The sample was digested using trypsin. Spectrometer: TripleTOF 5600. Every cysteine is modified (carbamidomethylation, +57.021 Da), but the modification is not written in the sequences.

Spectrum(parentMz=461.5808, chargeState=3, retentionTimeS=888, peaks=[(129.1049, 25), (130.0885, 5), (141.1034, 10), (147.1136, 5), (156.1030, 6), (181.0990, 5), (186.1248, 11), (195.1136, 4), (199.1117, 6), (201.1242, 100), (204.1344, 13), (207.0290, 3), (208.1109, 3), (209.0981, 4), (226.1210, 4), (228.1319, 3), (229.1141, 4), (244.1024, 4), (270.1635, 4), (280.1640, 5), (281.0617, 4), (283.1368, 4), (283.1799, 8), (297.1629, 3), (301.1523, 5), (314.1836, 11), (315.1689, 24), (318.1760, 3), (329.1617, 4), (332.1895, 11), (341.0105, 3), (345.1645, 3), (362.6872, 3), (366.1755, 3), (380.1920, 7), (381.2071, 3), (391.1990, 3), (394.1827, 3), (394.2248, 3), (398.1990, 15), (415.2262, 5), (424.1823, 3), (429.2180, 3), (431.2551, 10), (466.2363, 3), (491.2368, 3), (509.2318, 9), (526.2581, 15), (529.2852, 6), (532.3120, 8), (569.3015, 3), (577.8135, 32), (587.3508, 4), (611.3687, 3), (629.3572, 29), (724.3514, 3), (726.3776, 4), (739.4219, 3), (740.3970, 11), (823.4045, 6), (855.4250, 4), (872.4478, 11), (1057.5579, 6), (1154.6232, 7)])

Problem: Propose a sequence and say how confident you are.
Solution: DIPGKDQPTVQGK
Posterior probability: 99%

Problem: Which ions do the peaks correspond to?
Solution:
y(1): 147.1136
y(2): 204.1344
y(3): 332.1895
y(4): 431.2551
y(5): 532.3120
y(6): 629.3572
y(8): 872.4478
y(10): 1057.5579
y(10)++: 529.2852
y(11): 1154.6232
y(11)++: 577.8135
b(2): 229.1141
y(1)-NH3: 130.0885
y(2)-H2O: 186.1248
y(3)-H2O: 314.1836
y(3)-NH3: 315.1689
y(7)-H2O: 739.4219
y(7)-NH3: 740.3970
y(8)-NH3: 855.4250
y(11)-NH3++: 569.3015
a(2): 201.1242
internal GKD: 301.1523
internal PGKDQ: 526.2581